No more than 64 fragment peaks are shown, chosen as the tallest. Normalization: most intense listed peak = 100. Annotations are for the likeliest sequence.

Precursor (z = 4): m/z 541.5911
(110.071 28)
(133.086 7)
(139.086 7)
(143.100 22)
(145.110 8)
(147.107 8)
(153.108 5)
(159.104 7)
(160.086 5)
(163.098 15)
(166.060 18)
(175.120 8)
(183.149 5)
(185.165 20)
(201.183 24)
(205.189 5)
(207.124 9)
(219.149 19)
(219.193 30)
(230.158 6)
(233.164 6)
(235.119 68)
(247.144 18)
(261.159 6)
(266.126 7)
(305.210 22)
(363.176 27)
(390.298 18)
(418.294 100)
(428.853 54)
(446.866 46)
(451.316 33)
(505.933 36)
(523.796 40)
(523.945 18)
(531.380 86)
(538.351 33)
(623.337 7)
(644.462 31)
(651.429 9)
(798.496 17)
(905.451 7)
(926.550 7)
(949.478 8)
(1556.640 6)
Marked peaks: 451.316 -> y1, 538.351 -> y2, 651.429 -> y3, 798.496 -> y4, 926.550 -> y5, 418.294 -> b1, 531.380 -> b2, 644.462 -> b3, 261.159 -> y2-NH3^2+, 523.796 -> y6-NH3^2+, 390.298 -> a1, 207.124 -> PH-CO internal, 219.149 -> FV-CO internal, 235.119 -> PH internal, 247.144 -> FV internal, 266.126 -> HQ internal, 363.176 -> PHQ internal, 110.071 -> immonium H, 305.210 -> tag ion
Best hit: (itraq8)-ILIFVIPHQFISK(itraq8) [high, 99%]
Modifications: an iTRAQ 8-plex tag on the N-terminus and an iTRAQ 8-plex tag on K13; Share of listed intensity explained: 60%; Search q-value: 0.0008; Residues the ladder does not order: F4-H8

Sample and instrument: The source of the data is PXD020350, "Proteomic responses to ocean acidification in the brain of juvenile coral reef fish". Sample from Acanthochromis polyacanthus. Digestion protease: trypsin. The data come from Q Exactive HF.